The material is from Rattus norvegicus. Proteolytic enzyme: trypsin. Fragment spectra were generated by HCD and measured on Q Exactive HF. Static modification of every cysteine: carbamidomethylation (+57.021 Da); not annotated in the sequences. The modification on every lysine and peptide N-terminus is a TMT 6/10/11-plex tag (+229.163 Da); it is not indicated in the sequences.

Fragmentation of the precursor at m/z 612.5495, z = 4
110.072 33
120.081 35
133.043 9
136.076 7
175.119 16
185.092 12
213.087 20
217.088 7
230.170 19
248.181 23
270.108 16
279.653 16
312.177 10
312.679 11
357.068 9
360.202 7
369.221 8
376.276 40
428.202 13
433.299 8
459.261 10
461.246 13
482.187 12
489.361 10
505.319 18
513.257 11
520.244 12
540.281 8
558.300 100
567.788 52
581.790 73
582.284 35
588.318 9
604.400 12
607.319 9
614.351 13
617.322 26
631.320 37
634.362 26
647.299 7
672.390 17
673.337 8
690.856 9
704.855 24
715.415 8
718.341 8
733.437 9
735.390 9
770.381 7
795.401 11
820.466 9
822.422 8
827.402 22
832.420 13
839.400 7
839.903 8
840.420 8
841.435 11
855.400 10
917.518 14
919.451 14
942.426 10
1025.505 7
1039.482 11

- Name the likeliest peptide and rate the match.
  QCEAHLGHVFPDGPDPTGQR (99%)

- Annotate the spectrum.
  110.072 H immonium
120.081 F immonium
133.043 C(cam) immonium
175.119 y1
185.092 internal PD-CO
213.087 internal PD
230.170 tag ion
270.108 internal PDG
279.653 y5++
360.202 y3
428.202 b5++
461.246 y4
482.187 internal PDGPD
513.257 b7++
520.244 y10++
558.300 y5
581.790 b8++
631.320 b9++
647.299 b3
704.855 b10++
718.341 b4
770.381 y7
827.402 y8
839.400 b13++
839.903 b13++ isotope
855.400 b5
942.426 y9
1025.505 b7
1039.482 y10
Apparently also in the isolation window: GSAGGLCSPSVEEK, charge 3, m/z 612.66; its peaks: y1 376.276, y2 505.319, y3 634.362, b6 672.390, y5 820.466, b7 832.420, y6 917.518, b8 919.451